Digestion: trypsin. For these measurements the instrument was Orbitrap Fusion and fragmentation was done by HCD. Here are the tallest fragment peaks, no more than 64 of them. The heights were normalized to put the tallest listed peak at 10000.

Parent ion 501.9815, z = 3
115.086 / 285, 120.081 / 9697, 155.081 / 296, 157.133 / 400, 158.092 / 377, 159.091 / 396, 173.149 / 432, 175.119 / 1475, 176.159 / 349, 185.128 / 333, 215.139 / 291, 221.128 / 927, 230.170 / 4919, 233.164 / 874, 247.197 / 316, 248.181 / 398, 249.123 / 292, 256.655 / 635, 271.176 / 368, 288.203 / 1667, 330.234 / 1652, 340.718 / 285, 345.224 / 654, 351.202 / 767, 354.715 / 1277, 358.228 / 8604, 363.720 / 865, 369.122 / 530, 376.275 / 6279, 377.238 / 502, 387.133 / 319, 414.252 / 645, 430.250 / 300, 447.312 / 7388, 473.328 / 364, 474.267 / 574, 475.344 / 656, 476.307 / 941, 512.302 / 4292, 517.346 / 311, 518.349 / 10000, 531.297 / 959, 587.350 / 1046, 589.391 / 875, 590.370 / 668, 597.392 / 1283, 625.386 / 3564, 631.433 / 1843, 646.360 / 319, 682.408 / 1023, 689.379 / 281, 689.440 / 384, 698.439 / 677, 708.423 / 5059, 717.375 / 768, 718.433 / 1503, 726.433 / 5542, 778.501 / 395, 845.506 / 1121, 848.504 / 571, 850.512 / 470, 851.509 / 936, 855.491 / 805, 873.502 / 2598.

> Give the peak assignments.
y1 = 376.275 | y2 = 447.312 | y3 = 518.349 | y4 = 631.433 | y5 = 778.501 | b1 = 358.228 | b3 = 512.302 | b4 = 625.386 | b5 = 726.433 | b6 = 873.502 | b5-H2O = 708.423 | b6-H2O = 855.491 | a1 = 330.234 | a4 = 597.392 | a5 = 698.439 | a6 = 845.506 | int. PG = 155.081 | int. IA-CO = 157.133 | int. IA = 185.128 | int. LT = 215.139 | int. TF-CO = 221.128 | int. TF = 249.123 | F immonium = 120.081 | cleaved tag = 230.170

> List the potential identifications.
1) (tmt)-QPGLTFIAAK(tmt) (confidence 99%)

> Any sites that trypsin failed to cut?
No missed cleavages.

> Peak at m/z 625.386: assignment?
m/z 625.386 = b4; the first 4 residues (QPGL), charge 1+.

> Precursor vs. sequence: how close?
The calculated m/z equals 501.9815; accordingly, the error equals 0.0 ppm.